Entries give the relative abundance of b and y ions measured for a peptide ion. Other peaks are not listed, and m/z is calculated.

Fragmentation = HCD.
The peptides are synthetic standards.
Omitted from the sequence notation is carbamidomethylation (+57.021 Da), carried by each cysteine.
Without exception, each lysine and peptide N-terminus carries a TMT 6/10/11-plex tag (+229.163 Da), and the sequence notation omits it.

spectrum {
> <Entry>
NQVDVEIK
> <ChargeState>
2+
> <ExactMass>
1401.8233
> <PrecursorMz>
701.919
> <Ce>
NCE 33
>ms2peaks
686.367 999 "b4"
717.471 749 "y4"
376.276 679 "y1"
914.478 609 "b6"
489.360 519 "y2"
832.498 500 "y5"
472.272 480 "b2"
931.566 400 "y6"
1027.562 340 "b7"
344.213 330 "b1"
571.340 300 "b3"
618.402 260 "y3"
785.435 240 "b5"
1059.625 170 "y7"
}

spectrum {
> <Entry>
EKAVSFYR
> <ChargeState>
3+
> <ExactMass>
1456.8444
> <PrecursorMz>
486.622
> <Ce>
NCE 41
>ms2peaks
175.119 999 "y1"
487.308 939 "b5 2+"
443.792 420 "b4 2+"
394.258 360 "b3 2+"
572.283 180 "y4"
742.388 160 "y6"
359.213 150 "b1"
560.842 140 "b6 2+"
358.739 110 "b2 2+"
671.351 90 "y5"
550.327 80 "y7 2+"
338.182 60 "y2"
485.251 50 "y3"
716.471 30 "b2"
886.576 30 "b4"
}

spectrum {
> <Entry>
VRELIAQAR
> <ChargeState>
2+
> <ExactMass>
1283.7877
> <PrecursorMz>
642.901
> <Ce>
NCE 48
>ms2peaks
175.119 999 "y1"
329.239 200 "b1"
364.237 170 "b4 2+"
246.156 130 "y2"
420.779 110 "b5 2+"
671.420 100 "y6"
445.252 90 "y4"
614.382 90 "b3"
485.340 80 "b2"
727.466 80 "b4"
800.462 80 "y7"
911.588 80 "b6"
520.327 70 "b7 2+"
456.297 60 "b6 2+"
558.336 60 "y5"
840.550 60 "b5"
374.215 40 "y3"
1039.646 20 "b7"
478.785 10 "y8 2+"
}

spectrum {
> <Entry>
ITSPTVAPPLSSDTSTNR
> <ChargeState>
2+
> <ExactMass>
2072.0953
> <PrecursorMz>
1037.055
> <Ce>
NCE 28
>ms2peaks
899.540 999 "b7"
1174.570 819 "y11"
531.334 569 "b3"
343.254 490 "b1"
578.289 490 "y5"
828.503 350 "b6"
1245.607 310 "y12"
1542.776 290 "y15"
444.302 270 "b2"
1730.856 170 "y17"
1495.821 160 "b13"
729.434 120 "b5"
1629.808 100 "y16"
175.119 70 "y1"
771.892 70 "y15 2+"
1077.517 70 "y10"
587.789 50 "y11 2+"
867.380 50 "y8"
1344.675 50 "y13"
}

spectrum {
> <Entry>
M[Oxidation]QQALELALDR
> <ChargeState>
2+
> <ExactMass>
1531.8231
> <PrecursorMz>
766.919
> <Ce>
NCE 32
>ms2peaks
175.119 999 "y1"
587.351 290 "y5"
1156.632 220 "y10"
946.487 170 "b6"
900.515 160 "y8"
1028.573 120 "y9"
377.206 110 "b1"
829.478 110 "y7"
474.267 100 "y4"
704.360 100 "b4"
716.394 80 "y6"
817.444 70 "b5"
1358.719 70 "b10"
290.146 60 "y2"
1130.608 60 "b8"
403.230 50 "y3"
505.264 50 "b2"
633.323 50 "b3"
1059.571 50 "b7"
1243.692 20 "b9"
}

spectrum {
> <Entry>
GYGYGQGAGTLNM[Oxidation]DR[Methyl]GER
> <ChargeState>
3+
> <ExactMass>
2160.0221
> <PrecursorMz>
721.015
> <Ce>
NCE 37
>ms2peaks
266.154 999 "y4 2+"
175.119 430 "y1"
670.340 410 "b4"
507.276 270 "b3"
727.361 250 "b5"
912.441 200 "b7"
855.420 180 "b6"
361.183 160 "y3"
1040.500 130 "b9"
287.192 120 "b1"
450.255 110 "b2"
323.667 100 "y5 2+"
983.478 100 "b8"
531.300 90 "y4"
1141.548 70 "b10"
1254.632 40 "b11"
304.162 30 "y2"
993.962 30 "b17 2+"
397.185 20 "y6 2+"
1368.675 20 "b12"
}

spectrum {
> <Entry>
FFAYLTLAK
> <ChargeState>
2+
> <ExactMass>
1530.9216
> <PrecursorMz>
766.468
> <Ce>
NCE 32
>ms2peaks
661.445 999 "y4"
377.239 909 "b1"
595.344 889 "b3"
758.407 869 "b4"
376.276 799 "y1"
447.313 759 "y2"
871.492 749 "b5"
1156.660 749 "b8"
524.307 699 "b2"
1155.698 649 "y8"
774.529 629 "y5"
937.592 629 "y6"
1008.629 509 "y7"
560.397 490 "y3"
972.539 470 "b6"
1085.623 250 "b7"
}